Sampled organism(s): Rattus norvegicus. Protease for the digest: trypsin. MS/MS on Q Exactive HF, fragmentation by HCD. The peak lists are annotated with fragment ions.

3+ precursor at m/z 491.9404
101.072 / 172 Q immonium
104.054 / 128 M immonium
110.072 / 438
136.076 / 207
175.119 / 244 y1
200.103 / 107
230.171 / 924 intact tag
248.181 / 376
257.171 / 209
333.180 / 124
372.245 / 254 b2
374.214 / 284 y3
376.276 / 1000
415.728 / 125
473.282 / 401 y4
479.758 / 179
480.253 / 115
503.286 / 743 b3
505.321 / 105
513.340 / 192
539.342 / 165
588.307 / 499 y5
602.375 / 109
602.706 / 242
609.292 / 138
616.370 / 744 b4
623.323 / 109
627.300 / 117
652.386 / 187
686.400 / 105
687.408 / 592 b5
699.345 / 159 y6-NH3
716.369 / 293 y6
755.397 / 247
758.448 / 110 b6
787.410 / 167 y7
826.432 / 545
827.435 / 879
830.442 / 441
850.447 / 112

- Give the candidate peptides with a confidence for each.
  [+229.1629]-AAMLAAQDVAQR - 99%